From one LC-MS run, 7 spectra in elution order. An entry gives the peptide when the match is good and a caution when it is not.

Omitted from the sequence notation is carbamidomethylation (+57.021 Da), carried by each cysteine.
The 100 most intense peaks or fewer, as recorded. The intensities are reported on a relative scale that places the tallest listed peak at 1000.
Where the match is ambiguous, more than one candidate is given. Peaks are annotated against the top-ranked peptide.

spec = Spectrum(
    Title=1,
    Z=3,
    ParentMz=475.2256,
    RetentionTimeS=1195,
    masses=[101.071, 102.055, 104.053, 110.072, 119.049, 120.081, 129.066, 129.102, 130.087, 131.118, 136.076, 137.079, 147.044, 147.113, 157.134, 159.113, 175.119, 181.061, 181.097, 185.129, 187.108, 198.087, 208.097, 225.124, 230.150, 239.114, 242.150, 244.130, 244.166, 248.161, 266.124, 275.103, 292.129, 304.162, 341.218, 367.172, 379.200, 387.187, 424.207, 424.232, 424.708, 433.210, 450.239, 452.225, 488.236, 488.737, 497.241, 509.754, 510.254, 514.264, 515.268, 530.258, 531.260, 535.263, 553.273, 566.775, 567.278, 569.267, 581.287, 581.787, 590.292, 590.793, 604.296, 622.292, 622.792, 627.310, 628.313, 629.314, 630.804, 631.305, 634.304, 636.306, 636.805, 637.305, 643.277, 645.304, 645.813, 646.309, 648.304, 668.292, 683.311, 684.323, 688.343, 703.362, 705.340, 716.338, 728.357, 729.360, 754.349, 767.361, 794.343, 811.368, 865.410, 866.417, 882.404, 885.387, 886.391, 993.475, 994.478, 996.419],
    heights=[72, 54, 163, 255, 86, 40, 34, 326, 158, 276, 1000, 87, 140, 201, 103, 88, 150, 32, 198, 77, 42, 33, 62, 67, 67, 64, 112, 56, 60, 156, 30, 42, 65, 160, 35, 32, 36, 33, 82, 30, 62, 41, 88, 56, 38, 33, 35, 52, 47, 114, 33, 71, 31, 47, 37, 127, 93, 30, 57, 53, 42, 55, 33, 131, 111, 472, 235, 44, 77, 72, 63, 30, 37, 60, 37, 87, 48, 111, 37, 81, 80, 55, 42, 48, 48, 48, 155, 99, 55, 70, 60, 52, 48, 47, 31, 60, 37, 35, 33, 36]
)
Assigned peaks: 147.113 = y1+ +K; 248.161 = y2+ +T; 379.200 = y3+ +M; 450.239 = y4+ +A; 636.306 = y6+ +AD; 509.754 = y9++ +PRE; 566.775 = y10++ +N; 630.804 = y11++ +Q; 292.129 = b2+ +YQ; 129.102 = y1-H2O+; 130.087 = y1-NH3+; 230.150 = y2-H2O+; 181.097 = y3-H2O++; 433.210 = y4-NH3+; 452.225 = y8-H2O++; 622.292 = y11-NH3++; 275.103 = b2-NH3+; 569.267 = internal PREAD; 101.071 = Imm-Q; 102.055 = Imm-E; 104.053 = Imm-M; 136.076 = Imm-Y; 137.079 = Imm-Y isotope; 510.254 = y9++ isotope; 567.278 = y10++ isotope; 622.792 = y11-NH3++ isotope; 631.305 = y11++ isotope
Potential peptides:
1. YQNPREADAMTK (0.99)
Mass error: -0.8 ppm
Intensity explained: 40%
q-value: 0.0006
Protein's organism: Sparus aurata

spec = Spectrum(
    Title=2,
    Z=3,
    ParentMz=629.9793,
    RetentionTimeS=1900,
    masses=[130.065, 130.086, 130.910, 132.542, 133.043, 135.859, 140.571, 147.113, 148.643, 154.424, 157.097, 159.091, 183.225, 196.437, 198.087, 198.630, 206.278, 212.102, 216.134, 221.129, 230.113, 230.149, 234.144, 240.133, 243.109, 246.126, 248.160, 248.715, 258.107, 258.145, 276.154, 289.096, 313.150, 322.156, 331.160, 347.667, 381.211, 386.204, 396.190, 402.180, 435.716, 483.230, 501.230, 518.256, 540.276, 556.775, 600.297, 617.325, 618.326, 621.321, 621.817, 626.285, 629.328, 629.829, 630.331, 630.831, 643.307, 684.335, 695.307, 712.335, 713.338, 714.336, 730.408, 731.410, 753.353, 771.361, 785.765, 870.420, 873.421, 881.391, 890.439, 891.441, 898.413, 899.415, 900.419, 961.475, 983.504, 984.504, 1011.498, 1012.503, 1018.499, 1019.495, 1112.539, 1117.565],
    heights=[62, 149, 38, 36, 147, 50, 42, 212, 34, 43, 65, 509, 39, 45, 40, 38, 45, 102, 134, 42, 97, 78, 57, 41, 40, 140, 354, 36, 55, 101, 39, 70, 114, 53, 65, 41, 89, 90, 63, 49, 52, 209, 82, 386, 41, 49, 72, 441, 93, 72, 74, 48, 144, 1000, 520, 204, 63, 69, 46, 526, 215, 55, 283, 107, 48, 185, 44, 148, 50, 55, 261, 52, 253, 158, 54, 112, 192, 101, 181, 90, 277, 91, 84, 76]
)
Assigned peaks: 147.113 = y1+ +K; 276.154 = y2+ +E; 518.256 = y4+ +NQ; 617.325 = y5+ +V; 730.408 = y6+ +I; 890.439 = y7+ +C; 961.475 = y8+ +A; 1018.499 = y9+ +G; 1117.565 = y10+ +V; 216.134 = b2+ +SK; 331.160 = b3+ +D; 643.307 = b6+ +PNT; 322.156 = b6++; 771.361 = b7+ +Q; 435.716 = b8++ +V; 130.086 = y1-NH3+; 258.145 = y2-H2O+; 386.204 = y3-H2O+; 501.230 = y4-NH3+; 600.297 = y5-NH3+; 313.150 = b3-H2O+; 753.353 = b7-H2O+; 157.097 = internal VG; 212.102 = internal PN; 230.113 = internal TQ; 243.109 = internal NQ; 258.107 = internal QE; 289.096 = internal GAC; 402.180 = internal GACI; 540.276 = internal PNTQV; 133.043 = Imm-C(cam); 618.326 = y5+ isotope; 731.410 = y6+ isotope; 891.441 = y7+ isotope; 1019.495 = y9+ isotope
Potential peptides:
1. SKDPNTQVGACIVNQEK (0.99)
Mass error: +0.2 ppm
Intensity explained: 39%
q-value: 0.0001
Probably mixed in: RNPDTQWITK (2+), giving 248.160 = y2+; 483.230 = b4+; 712.335 = b6+; 898.413 = b7+; 1011.498 = b8+; 1112.539 = b9+

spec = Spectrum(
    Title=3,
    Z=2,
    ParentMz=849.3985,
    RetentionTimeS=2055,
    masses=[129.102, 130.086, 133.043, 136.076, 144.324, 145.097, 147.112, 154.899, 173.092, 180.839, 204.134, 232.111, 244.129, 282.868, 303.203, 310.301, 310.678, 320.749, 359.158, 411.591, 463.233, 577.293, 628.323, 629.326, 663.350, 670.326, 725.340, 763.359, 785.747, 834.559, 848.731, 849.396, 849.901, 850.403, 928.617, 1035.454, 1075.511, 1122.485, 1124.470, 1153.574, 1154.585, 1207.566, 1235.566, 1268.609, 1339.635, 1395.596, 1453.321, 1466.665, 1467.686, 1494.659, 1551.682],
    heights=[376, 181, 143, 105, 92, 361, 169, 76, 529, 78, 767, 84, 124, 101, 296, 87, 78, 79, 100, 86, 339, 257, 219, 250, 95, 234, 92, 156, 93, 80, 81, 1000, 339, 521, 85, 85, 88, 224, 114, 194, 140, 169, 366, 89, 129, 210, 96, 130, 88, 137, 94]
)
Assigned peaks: 147.112 = y1+ +K; 204.134 = y2+ +G; 303.203 = y3+ +V; 463.233 = y4+ +C; 663.350 = y6+ +SI; 1153.574 = y10+; 577.293 = y10++; 1268.609 = y11+ +D; 1339.635 = y12+ +A; 670.326 = y12++; 763.359 = y14++ +AD; 173.092 = b2+ +TA; 244.129 = b3+ +A; 359.158 = b4+ +D; 1035.454 = b10+; 1122.485 = b11+ +S; 1235.566 = b12+ +I; 1395.596 = b13+ +C; 1494.659 = b14+ +V; 1551.682 = b15+ +G; 129.102 = y1-H2O+; 130.086 = y1-NH3+; 145.097 = a2+; 1207.566 = a12+; 1466.665 = a14+; 849.396 = p++; 133.043 = Imm-C(cam); 136.076 = Imm-Y; 849.901 = p++ isotope; 850.403 = p++ 2nd isotope; 1154.585 = y10+ isotope
Potential peptides:
1. TAADADGNRYSICVGK (0.99)
Mass error: -0.8 ppm
Intensity explained: 80%
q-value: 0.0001
Protein's organism: Sparus aurata

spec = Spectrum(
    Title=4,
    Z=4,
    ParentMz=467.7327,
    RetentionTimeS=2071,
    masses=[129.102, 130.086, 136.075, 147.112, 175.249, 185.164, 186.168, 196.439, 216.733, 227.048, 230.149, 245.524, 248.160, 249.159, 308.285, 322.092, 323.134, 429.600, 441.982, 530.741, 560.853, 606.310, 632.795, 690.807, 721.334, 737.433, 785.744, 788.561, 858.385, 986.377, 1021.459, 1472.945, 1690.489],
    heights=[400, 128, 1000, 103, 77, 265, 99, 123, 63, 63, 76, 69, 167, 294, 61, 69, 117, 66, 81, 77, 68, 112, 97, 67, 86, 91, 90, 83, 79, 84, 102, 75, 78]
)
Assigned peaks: 147.112 = y1+ +K; 248.160 = y2+ +T; 606.310 = y5+ +TQE; 721.334 = y6+ +D; 858.385 = y7+ +H; 1021.459 = y8+ +Y; 632.795 = y10++ +DK; 129.102 = y1-H2O+; 130.086 = y1-NH3+; 230.149 = y2-H2O+; 185.164 = a2+; 136.075 = Imm-Y
Potential peptides:
1. VIYLDDKYHDTQETK (0.99)
Mass error: +0.9 ppm
Intensity explained: 58%
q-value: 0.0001

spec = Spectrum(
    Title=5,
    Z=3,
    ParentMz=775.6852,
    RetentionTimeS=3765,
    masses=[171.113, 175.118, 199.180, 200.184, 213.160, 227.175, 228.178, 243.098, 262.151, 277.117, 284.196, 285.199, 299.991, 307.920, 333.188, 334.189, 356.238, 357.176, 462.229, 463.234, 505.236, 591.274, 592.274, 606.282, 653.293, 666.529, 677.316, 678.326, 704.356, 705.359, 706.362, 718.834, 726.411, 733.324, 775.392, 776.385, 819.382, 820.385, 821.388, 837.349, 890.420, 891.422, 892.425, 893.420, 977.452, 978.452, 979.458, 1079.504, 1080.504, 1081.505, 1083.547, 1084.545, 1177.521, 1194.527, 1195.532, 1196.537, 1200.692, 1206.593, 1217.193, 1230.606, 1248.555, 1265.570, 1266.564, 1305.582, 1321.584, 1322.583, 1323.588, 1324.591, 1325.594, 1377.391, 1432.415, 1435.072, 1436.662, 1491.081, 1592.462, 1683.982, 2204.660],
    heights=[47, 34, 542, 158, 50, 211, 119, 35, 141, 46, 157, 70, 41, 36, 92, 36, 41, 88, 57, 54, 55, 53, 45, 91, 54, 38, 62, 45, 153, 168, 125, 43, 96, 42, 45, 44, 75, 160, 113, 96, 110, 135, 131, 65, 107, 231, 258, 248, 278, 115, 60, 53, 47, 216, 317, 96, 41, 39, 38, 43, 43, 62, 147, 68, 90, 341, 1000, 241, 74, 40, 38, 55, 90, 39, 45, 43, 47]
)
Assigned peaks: 175.118 = y1+ +R; 262.151 = y2+ +S; 505.236 = y5+ +AGD; 606.282 = y6+ +T; 677.316 = y7+ +A; 837.349 = y8+ +C; 726.411 = b6+; 1083.547 = b10+; 1230.606 = b11+ +F; 678.326 = y7+ isotope; 1084.545 = b10+ isotope
Potential peptides:
1. VREILDENGGFEECATAGDSR (0.90)
Mass error: -0.1 ppm
Intensity explained: 9%
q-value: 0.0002
Protein's organism: Sparus aurata
Probably mixed in: ILGADTSADLEETGR (2+), giving 227.175 = b2+; 284.196 = b3+; 333.188 = y3+; 462.229 = y4+; 591.274 = y5+; 704.356 = y6+; 819.382 = y7+; 890.420 = y8+; 977.452 = y9+; 1321.584 = y13+

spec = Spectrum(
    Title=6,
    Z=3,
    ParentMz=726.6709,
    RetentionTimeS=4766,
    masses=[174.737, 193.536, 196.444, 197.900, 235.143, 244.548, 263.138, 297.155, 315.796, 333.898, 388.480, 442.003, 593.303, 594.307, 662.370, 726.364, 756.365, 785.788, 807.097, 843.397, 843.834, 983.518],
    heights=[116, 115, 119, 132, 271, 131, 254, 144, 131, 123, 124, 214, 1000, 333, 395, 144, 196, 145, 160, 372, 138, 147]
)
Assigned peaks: 593.303 = y5+; 297.155 = y5++; 756.365 = y6+ +Y; 843.397 = y7+ +S; 263.138 = b2+ +YV; 235.143 = a2+; 594.307 = y5+ isotope
Potential peptides:
1. YVIENQGIDSDTSYPYTGR (0.60)

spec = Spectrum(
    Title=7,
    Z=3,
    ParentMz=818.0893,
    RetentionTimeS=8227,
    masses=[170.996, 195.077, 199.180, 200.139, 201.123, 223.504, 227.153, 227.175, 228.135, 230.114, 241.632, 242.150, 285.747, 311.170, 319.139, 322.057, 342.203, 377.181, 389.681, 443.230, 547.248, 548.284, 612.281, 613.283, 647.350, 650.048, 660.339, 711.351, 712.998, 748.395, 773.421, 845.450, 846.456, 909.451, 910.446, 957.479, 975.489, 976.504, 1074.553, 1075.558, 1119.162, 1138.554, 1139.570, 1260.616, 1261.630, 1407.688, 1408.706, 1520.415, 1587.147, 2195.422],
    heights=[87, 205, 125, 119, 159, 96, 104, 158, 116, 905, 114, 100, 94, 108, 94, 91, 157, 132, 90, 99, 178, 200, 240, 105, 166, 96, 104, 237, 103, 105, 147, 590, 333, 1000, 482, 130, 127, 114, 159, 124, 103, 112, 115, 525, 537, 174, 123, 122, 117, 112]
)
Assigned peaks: 612.281 = y5+; 711.351 = y6+ +V; 909.451 = y8+ +PT; 1138.554 = y10+ +TQ; 227.175 = b2+ +LL; 342.203 = b3+ +D; 660.339 = b6+ +FGN; 773.421 = b7+ +L; 548.284 = y5-CH4SO+; 647.350 = y6-CH4SO+; 748.395 = y7-CH4SO+; 845.450 = y8-CH4SO+; 1074.553 = y10-CH4SO+; 199.180 = a2+; 319.139 = internal FGN; 613.283 = y5+ isotope; 846.456 = y8-CH4SO+ isotope; 1075.558 = y10-CH4SO+ isotope
Potential peptides:
1. LLDFGNLSNLQVTQPTVGM(ox)NFK (0.90)
Mass error: -0.3 ppm
Intensity explained: 42%
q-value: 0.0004
Protein's organism: Sparus aurata

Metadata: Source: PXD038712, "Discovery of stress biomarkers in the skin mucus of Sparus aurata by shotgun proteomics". The sample was prepared from Sparus aurata. Sample conditions: material: skin mucus; treatment: hypoxia. Protease used: trypsin. Recorded on Q Exactive.